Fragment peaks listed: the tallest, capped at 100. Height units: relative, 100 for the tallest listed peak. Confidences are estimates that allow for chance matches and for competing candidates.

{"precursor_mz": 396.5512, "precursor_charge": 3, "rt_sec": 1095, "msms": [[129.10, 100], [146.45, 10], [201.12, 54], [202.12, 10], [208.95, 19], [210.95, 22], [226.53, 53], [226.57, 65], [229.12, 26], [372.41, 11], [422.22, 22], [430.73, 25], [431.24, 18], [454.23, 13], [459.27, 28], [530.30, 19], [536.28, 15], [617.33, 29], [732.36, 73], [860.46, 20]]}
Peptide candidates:
* VEVKDSAGNLR 0.99
Modifications: none; Elemental formula: C49H86N16O18; Precursor error: +1.0 ppm; Bonds covered: 6 of 10; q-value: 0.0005; Protein's organism: Fervidobacterium gondwanense; Order not fixed by the main ion series: V1-E2, G8-R11
Fragment ions:
y4 459.27
y5 530.30
y6 617.33
y7 732.36
y8 860.46
y8 2+ 430.73
b2 229.12
y8-NH3 2+ 422.22
y10-NH3 2+ 536.28
a2 201.12
a2 isotope 202.12

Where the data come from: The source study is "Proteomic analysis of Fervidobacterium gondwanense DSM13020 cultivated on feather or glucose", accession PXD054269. Source species: Fervidobacterium gondwanense DSM 13020. Proteins extracted by bead-beating, short SDS-PAGE migration, single band excised, cysteine alkylation, trypsin digestion; peptides analysed on Orbitrap Exploris 480 in data-dependent mode; spectral counting quantification. The sample: strain: DSM 13020; genome: CP126501. Digestion of the proteins employed trypsin. The instrument used was Orbitrap Exploris 480.